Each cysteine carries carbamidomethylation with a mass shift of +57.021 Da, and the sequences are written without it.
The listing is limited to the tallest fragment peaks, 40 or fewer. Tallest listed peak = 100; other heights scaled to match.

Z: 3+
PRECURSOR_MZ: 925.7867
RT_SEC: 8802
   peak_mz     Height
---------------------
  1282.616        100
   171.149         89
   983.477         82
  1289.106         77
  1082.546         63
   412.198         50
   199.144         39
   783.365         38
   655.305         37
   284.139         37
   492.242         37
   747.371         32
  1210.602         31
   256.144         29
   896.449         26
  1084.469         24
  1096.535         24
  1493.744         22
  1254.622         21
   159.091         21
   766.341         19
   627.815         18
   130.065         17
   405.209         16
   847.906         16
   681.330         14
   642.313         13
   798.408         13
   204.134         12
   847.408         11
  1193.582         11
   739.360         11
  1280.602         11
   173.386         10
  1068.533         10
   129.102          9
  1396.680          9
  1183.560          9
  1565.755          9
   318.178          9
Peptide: VVGGEEARPNSWPWQVSLQYSSNGK (confidence 0.99)
PTMs: none; Precursor error: -1.1 ppm; Cleavages seen: 16 of 24; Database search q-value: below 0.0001; Precursor neutral mass: 2774.338 Da; Order not fixed by the main ion series: G3-A7, P9-S11, G24-K25
Ion assignments: 129.102 [y1-H2O] | 159.091 [imm(W)] | 171.149 [a2] | 199.144 [b2] | 204.134 [y2] | 256.144 [internal-WP-CO] | 284.139 [internal-WP] | 318.178 [y3] | 405.209 [y4] | 412.198 [internal-PWQ] | 492.242 [y5] | 642.313 [b7] | 655.305 [y6] | 681.330 [b13-H2O^2] | 747.371 [y13^2] | 766.341 [y7-NH3] | 783.365 [y7] | 798.408 [b8] | 847.408 [b15^2] | 847.906 [b15^2 M+1] | 896.449 [y8] | 983.477 [y9] | 1082.546 [y10] | 1096.535 [b11] | 1193.582 [y11-NH3] | 1210.602 [y11] | 1254.622 [a12] | 1280.602 [y23-NH3^2] | 1282.616 [b12] | 1289.106 [y23^2] | 1396.680 [y12] | 1493.744 [y13] | 1565.755 [b14]

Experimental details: Conditions of this sample: organism: human gut microbiota; material: fecal microbes (stool). Digested with trypsin. The spectra come from Orbitrap Fusion, and fragmentation was by HCD.